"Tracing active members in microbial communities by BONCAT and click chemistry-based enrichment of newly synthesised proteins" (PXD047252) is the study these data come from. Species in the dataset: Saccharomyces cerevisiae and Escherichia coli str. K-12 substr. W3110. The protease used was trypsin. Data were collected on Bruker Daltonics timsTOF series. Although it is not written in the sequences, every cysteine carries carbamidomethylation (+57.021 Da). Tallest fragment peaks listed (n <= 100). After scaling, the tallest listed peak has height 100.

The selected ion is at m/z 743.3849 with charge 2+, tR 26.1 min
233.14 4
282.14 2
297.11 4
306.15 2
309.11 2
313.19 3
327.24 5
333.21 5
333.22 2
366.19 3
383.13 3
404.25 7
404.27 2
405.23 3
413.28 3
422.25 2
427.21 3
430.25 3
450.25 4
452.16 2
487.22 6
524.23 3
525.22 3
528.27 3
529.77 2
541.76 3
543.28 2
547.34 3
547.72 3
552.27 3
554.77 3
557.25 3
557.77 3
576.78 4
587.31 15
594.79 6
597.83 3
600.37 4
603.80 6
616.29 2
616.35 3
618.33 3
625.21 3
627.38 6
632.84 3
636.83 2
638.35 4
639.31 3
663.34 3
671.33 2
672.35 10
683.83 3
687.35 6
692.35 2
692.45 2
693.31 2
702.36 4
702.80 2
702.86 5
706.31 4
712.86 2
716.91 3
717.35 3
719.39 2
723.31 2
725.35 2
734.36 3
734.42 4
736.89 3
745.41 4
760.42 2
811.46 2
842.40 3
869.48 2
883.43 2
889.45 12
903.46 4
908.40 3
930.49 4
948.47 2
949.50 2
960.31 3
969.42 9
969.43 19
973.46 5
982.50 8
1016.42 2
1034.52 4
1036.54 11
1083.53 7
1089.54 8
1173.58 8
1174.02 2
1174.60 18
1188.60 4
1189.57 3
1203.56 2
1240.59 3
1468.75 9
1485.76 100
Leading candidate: AAAVHFEDQLASVK - high, 99%
Modifications: none
Explained intensity: 42%
From protein: Isocitrate lyase (aceA, P0A9G6)
Protein's organism: Escherichia coli
Neutral mass: 1484.755 Da
Cleavage: one end was not made by the enzyme
Residues the ladder does not order: D8-Q9, V13-K14
Peaks accounted for: 313.19 -> b(4); 333.22 -> y(3); 404.25 -> y(4); 422.25 -> a(5); 450.25 -> b(5); 541.76 -> b(10)++; 587.31 -> y(10)++; 627.38 -> y(6)-H2O; 636.83 -> y(11)++; 663.34 -> y(12)-H2O++; 672.35 -> y(12)++; 760.42 -> y(7); 889.45 -> y(8); 969.43 -> b(9); 1036.54 -> y(9); 1173.58 -> y(10); 1240.59 -> b(12); 1485.76 -> prec